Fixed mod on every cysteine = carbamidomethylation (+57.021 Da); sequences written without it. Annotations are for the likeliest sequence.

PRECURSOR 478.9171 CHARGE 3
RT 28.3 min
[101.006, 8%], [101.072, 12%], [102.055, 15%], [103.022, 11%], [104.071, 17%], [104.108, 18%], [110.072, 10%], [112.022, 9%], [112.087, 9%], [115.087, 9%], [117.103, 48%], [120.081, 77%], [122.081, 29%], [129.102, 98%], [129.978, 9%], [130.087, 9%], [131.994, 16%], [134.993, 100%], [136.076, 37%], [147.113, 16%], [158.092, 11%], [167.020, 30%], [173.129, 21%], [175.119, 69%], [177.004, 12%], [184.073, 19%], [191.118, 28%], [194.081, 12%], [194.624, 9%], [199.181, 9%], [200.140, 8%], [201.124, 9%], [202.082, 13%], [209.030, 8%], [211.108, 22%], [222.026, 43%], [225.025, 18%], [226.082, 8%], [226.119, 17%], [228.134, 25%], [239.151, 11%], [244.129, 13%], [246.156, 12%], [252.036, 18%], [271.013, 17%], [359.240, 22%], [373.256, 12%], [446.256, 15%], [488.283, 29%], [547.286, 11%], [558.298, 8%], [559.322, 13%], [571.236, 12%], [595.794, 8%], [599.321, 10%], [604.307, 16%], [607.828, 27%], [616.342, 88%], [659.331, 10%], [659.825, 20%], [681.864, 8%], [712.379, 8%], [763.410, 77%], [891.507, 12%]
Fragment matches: y(6)+ at 616.342, y(7)+ at 763.410, imm. F at 120.081, y(1)+ at 175.119, y(4)+ at 488.283, b(2)+ at 228.134, y(3)+ at 359.240, b(2)-NH3+ at 211.108, y(12)-NH3++ at 659.825, y(11)++ at 604.307, y(8)++ at 446.256, imm. E at 102.055, y(5)+ at 559.322, y(8)+ at 891.507, y(2)+ at 246.156, imm. Q at 101.072, y(1)-NH3+ at 158.092, y(10)++ at 547.286, y(6)-NH3+ at 599.321, y(12)-H2O++ at 659.331, imm. R-NH3 at 112.087, y(11)-NH3++ at 595.794, a(2)+ at 200.140
Peptide candidates: {"VQNSDKFGAELAR": "99%"}
Elemental formula: C61H99N19O21 | Monoisotopic mass: 1433.7263 Da | Intensity explained: 42% | Residues the ladder does not order: V1-Q2, S4-D5

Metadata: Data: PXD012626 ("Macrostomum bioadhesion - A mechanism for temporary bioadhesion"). The sample derives from Macrostomum lignano. Recorded for this sample: strain: DV1. Proteins were digested with trypsin. MS instrument: Q Exactive | fragmentation: HCD.